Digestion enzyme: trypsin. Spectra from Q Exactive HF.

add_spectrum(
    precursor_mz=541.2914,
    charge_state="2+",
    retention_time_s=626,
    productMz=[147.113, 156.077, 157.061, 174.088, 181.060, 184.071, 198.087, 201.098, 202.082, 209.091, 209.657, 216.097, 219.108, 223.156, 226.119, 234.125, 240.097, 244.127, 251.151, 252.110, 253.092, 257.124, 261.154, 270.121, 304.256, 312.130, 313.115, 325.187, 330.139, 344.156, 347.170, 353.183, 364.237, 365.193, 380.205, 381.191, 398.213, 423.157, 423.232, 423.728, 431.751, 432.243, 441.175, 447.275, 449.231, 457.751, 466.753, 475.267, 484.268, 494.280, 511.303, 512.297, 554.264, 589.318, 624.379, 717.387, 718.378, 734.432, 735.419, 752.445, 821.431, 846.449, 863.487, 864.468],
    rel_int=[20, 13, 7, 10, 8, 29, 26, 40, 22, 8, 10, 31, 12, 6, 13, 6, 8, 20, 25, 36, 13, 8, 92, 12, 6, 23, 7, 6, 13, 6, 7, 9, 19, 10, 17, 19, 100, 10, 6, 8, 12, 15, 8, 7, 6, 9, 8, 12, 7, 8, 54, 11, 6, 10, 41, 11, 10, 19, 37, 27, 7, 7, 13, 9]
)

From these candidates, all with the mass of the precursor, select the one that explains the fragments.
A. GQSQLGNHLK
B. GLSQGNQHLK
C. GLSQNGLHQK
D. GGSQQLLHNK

Candidate D.

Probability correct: 0.99
Matched peaks: 147.113 [y1], 174.088 [a3], 184.071 [b3-H2O], 198.087 [int. SQ-H2O], 202.082 [b3], 216.097 [int. SQ], 223.156 [int. LH-CO], 244.127 [y2-NH3], 251.151 [int. LH], 252.110 [int. HN], 257.124 [int. QQ], 261.154 [y2], 312.130 [b4-H2O], 313.115 [b4-NH3], 330.139 [b4], 344.156 [int. SQQ], 365.193 [int. LHN], 380.205 [y3-H2O], 381.191 [y3-NH3], 398.213 [y3], 432.243 [y7-NH3²⁺], 441.175 [b5-NH3], 475.267 [y8-H2O²⁺], 484.268 [y8²⁺], 511.303 [y4], 624.379 [y5], 735.419 [y6-NH3], 752.445 [y6], 821.431 [b8]